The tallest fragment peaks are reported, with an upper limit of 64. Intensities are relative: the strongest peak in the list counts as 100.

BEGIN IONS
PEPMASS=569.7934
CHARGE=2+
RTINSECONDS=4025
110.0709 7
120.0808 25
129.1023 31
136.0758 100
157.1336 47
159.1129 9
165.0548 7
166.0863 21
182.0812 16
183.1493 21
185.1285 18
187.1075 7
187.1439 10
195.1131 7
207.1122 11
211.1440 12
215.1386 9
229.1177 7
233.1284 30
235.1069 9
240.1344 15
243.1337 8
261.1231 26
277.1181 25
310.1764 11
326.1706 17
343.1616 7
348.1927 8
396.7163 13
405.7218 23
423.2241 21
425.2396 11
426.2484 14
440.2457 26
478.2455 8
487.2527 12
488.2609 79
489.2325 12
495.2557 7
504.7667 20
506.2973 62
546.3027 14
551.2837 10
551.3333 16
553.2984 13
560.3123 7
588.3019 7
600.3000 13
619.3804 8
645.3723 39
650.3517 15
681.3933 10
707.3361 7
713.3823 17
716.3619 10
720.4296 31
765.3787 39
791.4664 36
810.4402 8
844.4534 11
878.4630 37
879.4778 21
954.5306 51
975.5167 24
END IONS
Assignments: 166.0863 (y1) | 423.2241 (y3) | 551.2837 (y4) | 650.3517 (y5) | 765.3787 (y6) | 878.4630 (y7) | 975.5167 (y8) | 488.2609 (y8²⁺) | 261.1231 (b2) | 489.2325 (b4) | 588.3019 (b5) | 716.3619 (b6) | 844.4534 (b7) | 487.2527 (b8²⁺) | 277.1181 (y2-H2O) | 478.2455 (b8-H2O²⁺) | 233.1284 (a2) | 560.3123 (a5) | 183.1493 (internal-PL-CO) | 211.1440 (internal-PL) | 229.1177 (internal-LD) | 326.1706 (internal-PLD) | 343.1616 (internal-DVQ) | 425.2396 (internal-PLDV) | 553.2984 (internal-PLDVQ) | 681.3933 (internal-PLDVQK) | 120.0808 (immonium F) | 136.0758 (immonium Y)
Interpretation: YPLDVQKEF
Chance of being right: 0.99
Chemical formula: C54H79N11O16
Monoisotopic mass: 1137.5706 Da
Precursor mass error: +1.4 ppm
Matched intensity: 48%
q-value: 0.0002
Protein's organism: Homo sapiens
Neutral mass: 1137.572 Da
Further peaks fit a co-eluting peptide: AIYATIPVYK (2+, m/z 569.83): 185.1285 (b2) | 310.1764 (y2) | 348.1927 (b3) | 506.2973 (y4) | 619.3804 (y5) | 720.4296 (y6) | 791.4664 (y7) | 954.5306 (y8)

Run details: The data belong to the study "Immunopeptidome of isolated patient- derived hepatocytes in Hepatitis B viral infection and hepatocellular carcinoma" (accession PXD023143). Material from Homo sapiens was analysed. Sample conditions: extract: HLA-I bound peptides (immunoprecipitation). The peptides were analyzed without enzymatic digestion. Mass spectrometer: Orbitrap Fusion Lumos. Fragmentation method: HCD.